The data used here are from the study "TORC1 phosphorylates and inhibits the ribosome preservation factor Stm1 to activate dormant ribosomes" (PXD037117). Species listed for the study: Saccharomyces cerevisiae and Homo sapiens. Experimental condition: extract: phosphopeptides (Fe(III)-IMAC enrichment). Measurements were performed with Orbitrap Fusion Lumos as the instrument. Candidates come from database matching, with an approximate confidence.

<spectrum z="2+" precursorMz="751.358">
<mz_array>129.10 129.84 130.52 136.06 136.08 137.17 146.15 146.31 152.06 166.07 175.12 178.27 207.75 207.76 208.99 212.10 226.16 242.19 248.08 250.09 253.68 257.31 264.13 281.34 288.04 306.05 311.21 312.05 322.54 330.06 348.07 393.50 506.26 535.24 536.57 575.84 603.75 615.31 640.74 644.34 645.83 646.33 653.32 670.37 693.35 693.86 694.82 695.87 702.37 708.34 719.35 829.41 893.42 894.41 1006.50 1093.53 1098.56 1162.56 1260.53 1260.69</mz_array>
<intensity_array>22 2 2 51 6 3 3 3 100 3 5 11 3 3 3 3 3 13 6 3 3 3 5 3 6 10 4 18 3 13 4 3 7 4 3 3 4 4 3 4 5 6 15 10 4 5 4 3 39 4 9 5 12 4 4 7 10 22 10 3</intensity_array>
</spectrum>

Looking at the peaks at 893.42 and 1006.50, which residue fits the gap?
The observed gap, 113.08, agrees with the residue mass of leucine or isoleucine (L/I), 113.08.

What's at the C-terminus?
Arginine (R)

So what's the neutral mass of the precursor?
1500.701 Da; that is (m/z − 1.00728) times 2.

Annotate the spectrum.
y1 (175.12) | b2 (242.19) | b3-H3PO4 (311.21) | b12-H3PO4++ (615.31) | y6-CH4SO (644.34) | y12-H3PO4++ (645.83) | y12-H3PO4++ isotope (646.33) | y12++ (694.82) | precursor-H3PO4++ (702.37) | y6 (708.34) | precursor-CH4SO++ (719.35) | y8-CH4SO (829.41) | y8 (893.42) | y8 isotope (894.41) | y9 (1006.50) | y10 (1093.53) | y11-H3PO4 (1162.56) | y11 (1260.53)

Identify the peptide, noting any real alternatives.
IKS(+79.97)SINAM(+15.99)SAVER (prob. 0.95)